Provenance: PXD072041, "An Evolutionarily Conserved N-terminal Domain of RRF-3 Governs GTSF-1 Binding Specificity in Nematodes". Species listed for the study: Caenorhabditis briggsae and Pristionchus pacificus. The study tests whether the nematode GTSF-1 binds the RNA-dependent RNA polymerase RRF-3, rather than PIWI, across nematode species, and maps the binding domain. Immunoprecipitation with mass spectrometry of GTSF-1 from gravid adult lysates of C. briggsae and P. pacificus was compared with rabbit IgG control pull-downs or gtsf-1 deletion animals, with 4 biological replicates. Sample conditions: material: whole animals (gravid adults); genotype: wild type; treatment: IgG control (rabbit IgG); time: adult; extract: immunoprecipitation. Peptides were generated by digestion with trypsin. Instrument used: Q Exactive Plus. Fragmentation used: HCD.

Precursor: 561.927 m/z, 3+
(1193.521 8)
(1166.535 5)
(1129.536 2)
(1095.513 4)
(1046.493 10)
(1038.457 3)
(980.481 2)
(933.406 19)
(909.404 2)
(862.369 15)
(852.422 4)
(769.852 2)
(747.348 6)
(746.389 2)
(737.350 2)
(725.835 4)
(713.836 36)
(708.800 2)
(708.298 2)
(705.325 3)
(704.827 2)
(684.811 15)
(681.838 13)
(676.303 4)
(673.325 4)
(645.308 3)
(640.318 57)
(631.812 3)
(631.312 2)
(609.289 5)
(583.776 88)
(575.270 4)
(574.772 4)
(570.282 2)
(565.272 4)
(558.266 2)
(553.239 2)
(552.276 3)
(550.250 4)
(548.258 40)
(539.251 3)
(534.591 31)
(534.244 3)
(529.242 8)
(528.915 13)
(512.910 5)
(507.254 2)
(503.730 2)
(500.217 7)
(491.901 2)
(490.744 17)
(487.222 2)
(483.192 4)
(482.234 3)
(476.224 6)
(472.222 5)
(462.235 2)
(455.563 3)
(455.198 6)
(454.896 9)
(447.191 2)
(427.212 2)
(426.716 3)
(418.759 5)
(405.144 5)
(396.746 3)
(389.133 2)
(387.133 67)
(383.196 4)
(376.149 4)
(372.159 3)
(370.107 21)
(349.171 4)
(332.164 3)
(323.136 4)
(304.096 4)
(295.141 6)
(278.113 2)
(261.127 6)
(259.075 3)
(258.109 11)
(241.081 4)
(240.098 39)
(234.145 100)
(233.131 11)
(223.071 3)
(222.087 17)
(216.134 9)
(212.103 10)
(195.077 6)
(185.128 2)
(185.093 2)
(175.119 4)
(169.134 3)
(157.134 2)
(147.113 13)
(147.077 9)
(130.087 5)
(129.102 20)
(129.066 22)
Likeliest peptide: EQM[Oxidation]LADQSRPYDSK
P(correct): 99%
Close rivals: none
Molecular formula: C69H110N20O27S
Theoretical neutral mass: 1682.7570 Da
Intensity explained: 65%
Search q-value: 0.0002
Protein's organism: Pristionchus pacificus
Observed mass: 1682.759 Da
Peaks accounted for: 129.10 is y(1)-H2O, 130.09 is y(1)-NH3, 147.11 is y(1), 157.13 is LA-CO internal, 185.13 is LA internal, 216.13 is y(2)-H2O, 233.13 is M[Oxidation]L-CO internal, 234.15 is y(2), 240.10 is b(2)-H2O, 241.08 is b(2)-NH3, 258.11 is b(2), 261.13 is M[Oxidation]L internal, 332.16 is M[Oxidation]LA internal, 349.17 is y(3), 376.15 is PYD internal, 383.20 is y(6) 2+, 387.13 is b(3)-H2O, 405.14 is b(3), 426.72 is y(7) 2+, 427.21 is y(11) 3+, 447.19 is M[Oxidation]LAD internal, 476.22 is y(12) 3+, 482.23 is y(8)-NH3 2+, 490.74 is y(8) 2+, 500.22 is b(4)-H2O, 529.24 is b(9)-H2O 2+, 539.25 is y(9)-H2O 2+, 548.26 is y(9) 2+, 574.77 is y(10)-H2O 2+, 575.27 is y(10)-H2O 2+ isotope, 583.78 is y(10) 2+, 609.29 is y(5), 631.31 is y(11)-H2O 2+, 631.81 is y(11)-H2O 2+ isotope, 640.32 is y(11) 2+, 681.84 is y(12)-CH4SO 2+, 704.83 is y(12)-H2O 2+, 705.33 is y(12)-NH3 2+, 713.84 is y(12) 2+, 852.42 is y(7), 980.48 is y(8), 1095.51 is y(9), 1166.54 is y(10)